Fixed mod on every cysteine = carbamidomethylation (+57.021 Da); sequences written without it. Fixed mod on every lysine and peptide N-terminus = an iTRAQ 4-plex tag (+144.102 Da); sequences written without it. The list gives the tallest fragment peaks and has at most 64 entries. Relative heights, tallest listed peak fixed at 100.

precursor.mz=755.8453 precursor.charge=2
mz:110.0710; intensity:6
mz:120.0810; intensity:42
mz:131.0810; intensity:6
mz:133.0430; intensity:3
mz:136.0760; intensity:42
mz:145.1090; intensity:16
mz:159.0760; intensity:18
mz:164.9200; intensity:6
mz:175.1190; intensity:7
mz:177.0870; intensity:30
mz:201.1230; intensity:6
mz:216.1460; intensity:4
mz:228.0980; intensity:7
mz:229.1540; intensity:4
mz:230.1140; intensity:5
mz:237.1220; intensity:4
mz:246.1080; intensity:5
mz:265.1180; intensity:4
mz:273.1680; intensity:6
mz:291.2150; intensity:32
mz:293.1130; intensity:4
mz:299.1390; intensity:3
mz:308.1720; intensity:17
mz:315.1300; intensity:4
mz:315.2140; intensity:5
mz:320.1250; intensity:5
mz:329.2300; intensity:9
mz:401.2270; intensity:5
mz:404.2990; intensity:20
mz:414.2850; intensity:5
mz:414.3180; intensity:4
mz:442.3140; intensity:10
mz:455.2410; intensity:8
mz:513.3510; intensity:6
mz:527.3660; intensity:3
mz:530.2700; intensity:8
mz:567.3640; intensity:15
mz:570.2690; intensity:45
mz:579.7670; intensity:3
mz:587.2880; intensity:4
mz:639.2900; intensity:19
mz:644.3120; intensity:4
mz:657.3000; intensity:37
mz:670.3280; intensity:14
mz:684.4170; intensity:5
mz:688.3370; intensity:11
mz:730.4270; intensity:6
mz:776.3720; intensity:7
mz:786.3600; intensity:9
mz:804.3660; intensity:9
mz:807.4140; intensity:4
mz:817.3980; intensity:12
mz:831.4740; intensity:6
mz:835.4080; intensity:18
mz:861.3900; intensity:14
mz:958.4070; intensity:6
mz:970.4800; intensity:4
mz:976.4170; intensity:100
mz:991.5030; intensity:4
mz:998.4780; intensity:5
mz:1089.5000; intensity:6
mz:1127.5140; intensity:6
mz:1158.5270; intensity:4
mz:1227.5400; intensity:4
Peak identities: b7 = 976.4170 | b3 = 570.2690 | imm. Y = 136.0760 | imm. F = 120.0810 | b4 = 657.3000 | y2 = 177.0870 | b4-H2O = 639.2900 | y2-H2O = 159.0760 | b1 = 308.1720 | intact tag = 145.1090 | b6 = 861.3900 | b5 = 804.3660 | b5-H2O = 786.3600 | b2 = 455.2410 | internal SSA-H2O = 228.0980 | a5 = 776.3720 | b7-H2O = 958.4070 | b8 = 1089.5000 | internal LS = 201.1230 | internal SSA = 246.1080 | internal FGD = 320.1250 | y3-H2O = 230.1140 | b9-H2O = 1158.5270
Candidate: YFDSFGDLSSASA [99%]
Mass error: +1.0 ppm
Explained intensity: 61%
Backbone bonds with an ion: 9 of 12
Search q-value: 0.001
Precursor neutral mass: 1509.676 Da
Order not shown by the fragments: S9-A11, S12-A13

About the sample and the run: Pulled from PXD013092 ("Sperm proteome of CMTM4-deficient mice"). Sample organism: Mus musculus. The proteins had been digested by trypsin. The instrument used was Q Exactive.